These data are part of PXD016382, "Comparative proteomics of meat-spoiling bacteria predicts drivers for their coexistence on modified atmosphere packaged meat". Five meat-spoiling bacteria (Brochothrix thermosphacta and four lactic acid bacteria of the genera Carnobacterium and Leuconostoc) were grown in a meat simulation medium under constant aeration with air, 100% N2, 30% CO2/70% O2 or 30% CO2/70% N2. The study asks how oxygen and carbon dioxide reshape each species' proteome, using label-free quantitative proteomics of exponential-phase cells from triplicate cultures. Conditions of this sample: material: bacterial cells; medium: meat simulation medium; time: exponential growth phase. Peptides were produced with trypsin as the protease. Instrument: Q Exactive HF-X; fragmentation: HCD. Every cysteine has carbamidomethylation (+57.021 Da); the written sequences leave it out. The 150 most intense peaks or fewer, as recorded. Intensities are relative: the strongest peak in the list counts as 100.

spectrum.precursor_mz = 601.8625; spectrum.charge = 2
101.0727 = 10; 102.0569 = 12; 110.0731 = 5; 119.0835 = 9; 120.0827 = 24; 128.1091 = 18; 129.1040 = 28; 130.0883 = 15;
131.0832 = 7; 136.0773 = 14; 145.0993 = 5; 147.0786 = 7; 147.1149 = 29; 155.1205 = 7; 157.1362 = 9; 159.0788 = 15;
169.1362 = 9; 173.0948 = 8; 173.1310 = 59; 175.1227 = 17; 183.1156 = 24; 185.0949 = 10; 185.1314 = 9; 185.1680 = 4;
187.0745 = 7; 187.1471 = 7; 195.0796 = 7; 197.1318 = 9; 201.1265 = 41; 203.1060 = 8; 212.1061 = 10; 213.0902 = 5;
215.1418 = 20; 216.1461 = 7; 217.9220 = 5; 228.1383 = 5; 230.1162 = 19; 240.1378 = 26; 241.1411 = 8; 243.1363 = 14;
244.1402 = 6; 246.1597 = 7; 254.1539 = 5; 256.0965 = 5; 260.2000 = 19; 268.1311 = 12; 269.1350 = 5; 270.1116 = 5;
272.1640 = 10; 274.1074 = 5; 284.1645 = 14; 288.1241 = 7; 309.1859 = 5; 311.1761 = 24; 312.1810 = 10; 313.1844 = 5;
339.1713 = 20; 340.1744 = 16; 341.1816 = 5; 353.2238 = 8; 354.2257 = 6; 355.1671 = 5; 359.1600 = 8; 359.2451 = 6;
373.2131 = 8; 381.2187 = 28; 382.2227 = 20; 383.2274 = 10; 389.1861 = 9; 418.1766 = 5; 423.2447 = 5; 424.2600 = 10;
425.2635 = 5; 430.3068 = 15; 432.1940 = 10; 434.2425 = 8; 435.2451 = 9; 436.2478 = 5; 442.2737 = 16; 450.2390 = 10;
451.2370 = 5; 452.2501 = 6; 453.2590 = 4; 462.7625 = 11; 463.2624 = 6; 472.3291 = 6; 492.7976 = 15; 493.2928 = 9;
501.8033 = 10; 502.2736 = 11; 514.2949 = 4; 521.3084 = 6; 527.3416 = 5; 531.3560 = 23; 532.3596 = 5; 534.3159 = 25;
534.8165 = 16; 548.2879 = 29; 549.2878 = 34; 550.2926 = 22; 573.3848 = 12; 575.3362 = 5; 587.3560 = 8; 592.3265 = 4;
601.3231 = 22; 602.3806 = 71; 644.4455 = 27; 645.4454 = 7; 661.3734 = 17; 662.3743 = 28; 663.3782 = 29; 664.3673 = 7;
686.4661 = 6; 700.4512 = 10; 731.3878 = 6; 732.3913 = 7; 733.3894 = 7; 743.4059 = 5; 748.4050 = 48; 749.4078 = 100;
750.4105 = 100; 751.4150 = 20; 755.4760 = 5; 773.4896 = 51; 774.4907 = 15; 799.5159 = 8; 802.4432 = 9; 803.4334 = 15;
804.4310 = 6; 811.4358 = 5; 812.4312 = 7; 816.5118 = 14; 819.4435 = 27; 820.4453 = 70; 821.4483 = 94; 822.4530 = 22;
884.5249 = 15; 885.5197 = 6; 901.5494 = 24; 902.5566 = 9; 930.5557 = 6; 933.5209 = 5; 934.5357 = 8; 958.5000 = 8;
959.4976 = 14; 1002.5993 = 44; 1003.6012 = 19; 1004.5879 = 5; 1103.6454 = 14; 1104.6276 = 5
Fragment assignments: a2 at 173.1310, y7 at 773.4896, y9 at 1002.5993, b2 at 201.1265, y1 at 147.1149, y1-18 at 129.1040, y6 at 644.4455, y8 at 901.5494, b2-18 at 183.1156, y5 at 531.3560, y2 at 260.2000, y9 iso1 at 1003.6012, y8-18(2+) at 442.2737, y1-17 at 130.0883, y9-18(2+) at 492.7976, y8-17 at 884.5249, y7 iso1 at 774.4907, y4 at 430.3068, y10 at 1103.6454, b3-18 at 284.1645, immonium E at 102.0569, immonium Q at 101.0727, y9(2+) at 501.8033, int LTG at 272.1640, y9-17(2+) at 493.2928, y8 iso1 at 902.5566, int TQE at 359.1600, b8-18 at 812.4312, y6 iso1 at 645.4454, int LTG-18 at 254.1539, y7-18 at 755.4760, y5 iso1 at 532.3596
Assignment: VTTQELTGIIK (near certain)
Modified residues: none | Formula: C53H95N13O18 | Theoretical neutral mass: 1201.6918 Da | Share of listed intensity explained: 27% | Source protein: YibE/F-like family protein (CKN69_01715, A0A7Z8G587) | Protein positions: 38-48 | Taxon: Carnobacterium divergens | Residues the ladder does not order: G8-I9